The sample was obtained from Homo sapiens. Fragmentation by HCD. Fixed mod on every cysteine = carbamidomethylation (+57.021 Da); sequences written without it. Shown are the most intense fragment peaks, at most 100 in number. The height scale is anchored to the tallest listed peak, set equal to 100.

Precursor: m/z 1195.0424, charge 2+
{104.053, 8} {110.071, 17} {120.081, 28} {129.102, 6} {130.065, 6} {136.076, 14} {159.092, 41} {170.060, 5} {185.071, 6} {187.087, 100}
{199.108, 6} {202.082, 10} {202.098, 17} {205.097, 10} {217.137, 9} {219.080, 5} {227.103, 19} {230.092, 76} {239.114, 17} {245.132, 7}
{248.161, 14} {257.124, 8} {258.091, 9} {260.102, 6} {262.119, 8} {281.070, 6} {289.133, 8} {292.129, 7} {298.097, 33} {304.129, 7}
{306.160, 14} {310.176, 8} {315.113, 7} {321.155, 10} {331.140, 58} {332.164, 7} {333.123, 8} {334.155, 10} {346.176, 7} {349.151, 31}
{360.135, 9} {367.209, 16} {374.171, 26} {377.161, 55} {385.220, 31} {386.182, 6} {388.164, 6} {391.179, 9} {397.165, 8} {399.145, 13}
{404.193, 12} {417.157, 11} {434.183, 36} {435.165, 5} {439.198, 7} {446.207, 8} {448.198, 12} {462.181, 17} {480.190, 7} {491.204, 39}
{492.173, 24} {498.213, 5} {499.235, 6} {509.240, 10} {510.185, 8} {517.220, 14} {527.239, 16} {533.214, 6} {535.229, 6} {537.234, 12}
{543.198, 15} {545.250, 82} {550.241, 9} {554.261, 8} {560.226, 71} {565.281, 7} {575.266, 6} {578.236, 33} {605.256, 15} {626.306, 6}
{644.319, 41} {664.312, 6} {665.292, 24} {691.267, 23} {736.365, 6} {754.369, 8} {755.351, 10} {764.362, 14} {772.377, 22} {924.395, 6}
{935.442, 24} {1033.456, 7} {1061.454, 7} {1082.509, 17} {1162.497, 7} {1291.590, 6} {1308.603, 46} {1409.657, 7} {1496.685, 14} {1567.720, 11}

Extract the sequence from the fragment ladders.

Precursor m/z 1195.0424, charge 2+, neutral mass 2388.070 Da.

We read the y series from the C-terminus, starting from water plus a proton (19.018):
y2 248.161: +229.143 = tentatively K + T, order unknown
y3 385.220: +137.059 = H
y4 545.250: +160.030 = C(+57.02)
y5 644.319: +99.069 = V
y6 772.377: +128.058 = Q
y7 935.442: +163.065 = Y
y8 1082.509: +147.067 = F
y10 1308.603: +226.094 = tentatively E + P, order unknown
y11 1409.657: +101.054 = T
y12 1496.685: +87.028 = S
y13 1567.720: +71.035 = A
The last y ion falls 821.36 short of MH+, which corresponds to residues not identified by this step

b series | from N-terminus | start H+ (1.007):
b? 230.092: +229.085 = tentatively D + N, order unknown
b? 377.161: +147.069 = F
b? 434.183: +57.022 = G
b? 491.204: +57.021 = G
b? 578.236: +87.032 = S

Between the cleavages of b 578.236 and y 1567.720, by the precursor mass: 244.13 = tentatively F + P, or L/I + M, order unknown

That gives [229.085 Da]FGGS[244.13 Da]AST[226.094 Da]FYQVCH[229.143 Da]; these steps do not settle the rest.

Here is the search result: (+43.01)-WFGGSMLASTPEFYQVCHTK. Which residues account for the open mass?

(+43.01)-W accounts for the 229.085 gap (calc. 229.085).
ML accounts for the 244.13 gap (calc. 244.125).
PE accounts for the 226.094 gap (calc. 226.095).
TK accounts for the 229.143 gap (calc. 229.143).
Calculated mass 2388.067 Da; observed 2388.070 Da.

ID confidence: 99%
Annotated peaks: 104.05 -> immonium M, 110.07 -> immonium H, 120.08 -> immonium F, 129.10 -> y(1)-H2O, 136.08 -> immonium Y, 159.09 -> immonium W, 199.11 -> internal-TP, 202.08 -> internal-GGS, 202.10 -> a(1), 205.10 -> internal-FG, 217.14 -> internal-ML-CO, 219.08 -> internal-SM, 227.10 -> internal-PE, 230.09 -> b(1), 239.11 -> internal-HT, 245.13 -> internal-ML, 248.16 -> y(2), 262.12 -> internal-FGG, 292.13 -> internal-YQ, 298.10 -> internal-CH, 332.16 -> internal-SML, 333.12 -> internal-GGSM, 349.15 -> internal-FGGS, 367.21 -> y(3)-H2O, 374.17 -> internal-PEF, 377.16 -> b(2), 385.22 -> y(3), 388.16 -> internal-QVC, 397.17 -> internal-VCH, 399.15 -> internal-CHT, 434.18 -> b(3), 439.20 -> internal-FYQ, 491.20 -> b(4), 498.21 -> internal-VCHT, 527.24 -> y(4)-H2O, 537.23 -> internal-PEFY, 545.25 -> y(4), 550.24 -> a(5), 560.23 -> b(5)-H2O, 578.24 -> b(5), 626.31 -> y(5)-H2O, 644.32 -> y(5), 665.29 -> internal-PEFYQ, 691.27 -> b(6)-H2O, 754.37 -> y(6)-H2O, 755.35 -> y(6)-NH3, 764.36 -> internal-PEFYQV, 772.38 -> y(6), 935.44 -> y(7), 1082.51 -> y(8), 1308.60 -> y(10), 1409.66 -> y(11), 1496.69 -> y(12), 1567.72 -> y(13)